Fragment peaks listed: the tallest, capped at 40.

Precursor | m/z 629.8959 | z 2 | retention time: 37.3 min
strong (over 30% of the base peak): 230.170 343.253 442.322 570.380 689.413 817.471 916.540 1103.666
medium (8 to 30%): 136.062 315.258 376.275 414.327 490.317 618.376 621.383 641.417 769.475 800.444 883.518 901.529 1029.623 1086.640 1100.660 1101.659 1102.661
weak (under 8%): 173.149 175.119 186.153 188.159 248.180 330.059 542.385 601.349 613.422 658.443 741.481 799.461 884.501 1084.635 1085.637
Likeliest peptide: (tmt)-LVQAQNK(tmt), confident, 99%
Mods: a TMT 6/10/11-plex tag on the N-terminus and a TMT 6/10/11-plex tag on K7; Theoretical neutral mass: 1257.7811 Da; Precursor mass error: -3.0 ppm; Share of listed intensity explained: 70%; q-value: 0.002; Protein: Large ribosomal subunit protein mL40 (mRpL40, Q9VGP7); Location: 133-139; Order not fixed by the main ion series: none
Fragment ions: whole tag 230.170, b1 343.253, b2 442.322, y6 916.540, b3 570.380, y4 689.413, y5 817.471, a1 315.258, y2 490.317, y1 376.275, y3 618.376, b4 641.417, b5 769.475, parent-NH3^2+ 621.383, y5-NH3 800.444, a2 414.327, b6 883.518, y3-NH3 601.349, a3 542.385, a4 613.422, a5 741.481

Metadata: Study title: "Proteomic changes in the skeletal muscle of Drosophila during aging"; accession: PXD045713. Species of origin: Drosophila melanogaster. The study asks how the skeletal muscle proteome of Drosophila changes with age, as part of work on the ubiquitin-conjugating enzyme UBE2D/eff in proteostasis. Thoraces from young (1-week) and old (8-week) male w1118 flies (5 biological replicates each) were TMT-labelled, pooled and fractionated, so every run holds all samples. Recorded for this sample: run type: fraction series; strain: w1118; material: thorax (skeletal muscle), male; mixed conditions: age 1 week and 8 weeks; fraction: 3. The proteins had been digested by trypsin. These are HCD spectra acquired on Orbitrap Fusion.